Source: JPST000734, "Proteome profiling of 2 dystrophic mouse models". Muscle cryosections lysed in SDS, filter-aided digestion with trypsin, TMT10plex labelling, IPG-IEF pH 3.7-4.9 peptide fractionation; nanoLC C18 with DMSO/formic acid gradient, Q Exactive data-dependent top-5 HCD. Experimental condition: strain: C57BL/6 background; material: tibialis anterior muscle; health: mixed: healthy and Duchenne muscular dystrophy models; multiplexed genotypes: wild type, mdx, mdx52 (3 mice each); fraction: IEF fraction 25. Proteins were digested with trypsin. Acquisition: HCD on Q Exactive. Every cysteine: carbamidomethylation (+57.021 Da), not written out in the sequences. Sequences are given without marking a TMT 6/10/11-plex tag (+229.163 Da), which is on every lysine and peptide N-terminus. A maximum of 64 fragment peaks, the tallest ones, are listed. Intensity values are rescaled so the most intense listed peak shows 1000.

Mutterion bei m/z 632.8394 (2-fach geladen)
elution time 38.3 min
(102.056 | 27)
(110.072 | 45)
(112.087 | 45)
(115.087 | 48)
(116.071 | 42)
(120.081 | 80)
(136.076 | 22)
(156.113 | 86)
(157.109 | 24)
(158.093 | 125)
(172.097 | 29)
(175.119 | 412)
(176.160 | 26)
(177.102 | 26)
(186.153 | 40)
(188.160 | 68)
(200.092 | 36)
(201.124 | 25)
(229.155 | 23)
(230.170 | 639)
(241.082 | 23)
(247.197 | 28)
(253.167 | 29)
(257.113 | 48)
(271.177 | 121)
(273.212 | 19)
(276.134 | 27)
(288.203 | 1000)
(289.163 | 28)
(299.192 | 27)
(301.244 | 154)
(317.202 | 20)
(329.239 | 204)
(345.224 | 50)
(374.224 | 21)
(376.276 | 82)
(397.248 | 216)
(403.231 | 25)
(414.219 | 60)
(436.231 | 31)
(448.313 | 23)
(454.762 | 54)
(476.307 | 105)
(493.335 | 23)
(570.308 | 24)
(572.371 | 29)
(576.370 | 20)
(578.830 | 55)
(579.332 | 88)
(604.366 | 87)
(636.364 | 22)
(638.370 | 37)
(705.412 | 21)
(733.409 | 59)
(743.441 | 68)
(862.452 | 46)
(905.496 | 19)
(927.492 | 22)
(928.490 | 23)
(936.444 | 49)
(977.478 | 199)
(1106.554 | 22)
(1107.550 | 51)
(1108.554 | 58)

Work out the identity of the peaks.
175.119 y1 +R; 288.203 y2 +L; 403.231 y3 +D; 936.444 y7; 329.239 b1 +V; 476.307 b2 +F; 604.366 b3 +Q; 733.409 b4 +E; 862.452 b5 +E; 977.478 b6 +D; 157.109 y1-H2O; 158.093 y1-NH3; 271.177 y2-NH3; 301.244 a1; 448.313 a2; 576.370 a3; 705.412 a4; 276.134 int. FQ; 102.056 immonium E; 112.087 immonium R-NH3; 120.081 immonium F; 230.170 tag ion

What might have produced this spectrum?
VFQEEDLR
Certainty: secure, 99%
Also possible: nothing close